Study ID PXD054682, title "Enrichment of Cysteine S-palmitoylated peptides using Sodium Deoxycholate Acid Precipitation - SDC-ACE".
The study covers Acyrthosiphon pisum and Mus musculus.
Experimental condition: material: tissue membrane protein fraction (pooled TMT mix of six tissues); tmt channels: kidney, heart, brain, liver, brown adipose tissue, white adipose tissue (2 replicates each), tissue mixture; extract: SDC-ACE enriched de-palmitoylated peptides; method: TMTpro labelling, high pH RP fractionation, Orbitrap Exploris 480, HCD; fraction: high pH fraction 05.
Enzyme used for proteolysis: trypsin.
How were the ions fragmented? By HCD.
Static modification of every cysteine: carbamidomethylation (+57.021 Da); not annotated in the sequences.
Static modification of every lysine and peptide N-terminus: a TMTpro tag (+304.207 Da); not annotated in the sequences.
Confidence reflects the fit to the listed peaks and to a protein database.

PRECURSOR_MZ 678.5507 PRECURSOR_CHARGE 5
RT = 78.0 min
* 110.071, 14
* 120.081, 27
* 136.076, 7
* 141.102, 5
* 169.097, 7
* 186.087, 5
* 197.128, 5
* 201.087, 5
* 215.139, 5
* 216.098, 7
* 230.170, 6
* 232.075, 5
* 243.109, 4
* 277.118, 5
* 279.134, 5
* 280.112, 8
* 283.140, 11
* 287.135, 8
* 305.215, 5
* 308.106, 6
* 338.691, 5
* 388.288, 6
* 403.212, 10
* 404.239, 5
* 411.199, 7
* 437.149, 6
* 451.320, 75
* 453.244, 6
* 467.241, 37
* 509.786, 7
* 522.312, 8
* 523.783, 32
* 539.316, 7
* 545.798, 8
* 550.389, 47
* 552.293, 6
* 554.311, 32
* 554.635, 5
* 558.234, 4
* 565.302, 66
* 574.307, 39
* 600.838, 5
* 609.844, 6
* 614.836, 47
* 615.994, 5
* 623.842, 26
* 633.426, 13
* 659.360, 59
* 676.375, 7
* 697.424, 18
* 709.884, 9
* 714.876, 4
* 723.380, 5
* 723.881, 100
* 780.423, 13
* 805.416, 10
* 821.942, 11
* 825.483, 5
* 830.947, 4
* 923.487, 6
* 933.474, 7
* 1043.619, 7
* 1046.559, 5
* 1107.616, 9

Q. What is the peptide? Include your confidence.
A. AYHEQLTVAEITNACFEPANQM[Oxidation]VK
Match confidence: almost certain

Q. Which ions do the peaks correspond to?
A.
  110.071 Imm-H
  120.081 Imm-F
  136.076 Imm-Y
  141.102 int PA-CO
  169.097 int PA
  186.087 int NA
  197.128 int LT-H2O
  201.087 int AE
  215.139 int LT
  216.098 int TN
  232.075 int AC
  243.109 int NQ
  277.118 int FE
  280.112 int CF-CO
  283.140 int PAN
  287.135 int TNA
  305.215 cleaved tag
  308.106 int CF
  338.691 b_3++
  403.212 b_4++
  411.199 int PANQ
  437.149 int CFE
  451.320 y_1
  467.241 b_5++
  522.312 y_7-CH4SO++
  523.783 b_6++
  539.316 b_2
  545.798 y_7-NH3++
  550.389 y_2
  554.311 y_7++
  558.234 int YHEQ
  565.302 b_7-H2O++
  574.307 b_7++
  614.836 b_8-H2O++
  623.842 b_8++
  633.426 y_3-CH4SO
  659.360 b_9++
  676.375 b_3
  697.424 y_3
  714.876 b_10-H2O++
  723.881 b_10++
  780.423 b_11++
  805.416 b_4
  821.942 b_12-H2O++
  825.483 y_4
  830.947 b_12++
  923.487 b_14++
  933.474 b_5
  1043.619 y_7-CH4SO
  1046.559 b_6
  1107.616 y_7

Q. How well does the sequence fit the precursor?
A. A theoretical m/z of 678.5490 puts the error at +2.4 ppm.

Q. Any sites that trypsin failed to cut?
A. Missed cleavages: none.

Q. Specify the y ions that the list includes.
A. y1, y2, y3, y4 and y7.

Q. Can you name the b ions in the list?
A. b2, b3, b4, b5, b6, b7, b8, b9, b10, b11, b12 and b14.